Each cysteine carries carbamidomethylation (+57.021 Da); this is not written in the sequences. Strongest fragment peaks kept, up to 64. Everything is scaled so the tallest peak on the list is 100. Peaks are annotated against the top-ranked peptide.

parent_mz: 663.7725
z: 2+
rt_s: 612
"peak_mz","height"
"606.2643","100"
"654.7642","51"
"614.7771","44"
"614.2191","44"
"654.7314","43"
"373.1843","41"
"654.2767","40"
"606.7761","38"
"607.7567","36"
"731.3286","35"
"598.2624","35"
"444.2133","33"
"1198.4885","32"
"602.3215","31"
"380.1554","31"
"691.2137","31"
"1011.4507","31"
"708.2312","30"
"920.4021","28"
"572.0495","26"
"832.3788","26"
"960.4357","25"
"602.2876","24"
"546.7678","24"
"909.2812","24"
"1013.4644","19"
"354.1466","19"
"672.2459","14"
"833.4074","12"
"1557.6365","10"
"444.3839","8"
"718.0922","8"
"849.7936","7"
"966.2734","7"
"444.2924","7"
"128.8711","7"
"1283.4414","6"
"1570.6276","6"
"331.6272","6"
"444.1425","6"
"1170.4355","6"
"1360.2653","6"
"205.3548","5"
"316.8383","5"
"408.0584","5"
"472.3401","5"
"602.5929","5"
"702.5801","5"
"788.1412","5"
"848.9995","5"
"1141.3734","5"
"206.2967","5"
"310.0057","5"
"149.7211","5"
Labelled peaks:
ion	m/z
y4	444.2133
y6	602.2876
y7	731.3286
y8	832.3788
y9	960.4357
precursor-H3PO4^2	614.7771
precursor-H2O^2	654.7642
Call: QAS[Phospho]QTESADGPR (0.99)
Formula: C48H80N17O25P; Monoisotopic mass: 1325.5249 Da; Precursor error: +4.2 ppm; Backbone bonds with an ion: 5 of 11; Protein match: KICSTOR complex protein SZT2 (SZT2, Q5T011); Residues: 1223-1234; Protein's organism: Homo sapiens; Precursor neutral mass: 1325.530 Da

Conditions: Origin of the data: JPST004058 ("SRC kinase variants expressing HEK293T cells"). Derived from Homo sapiens. Sample conditions: strain: HEK293T; material: cell lysate; extract: TiO2 phosphopeptide enrichment; genotype: GFP only (control). Proteins were cut into peptides with trypsin.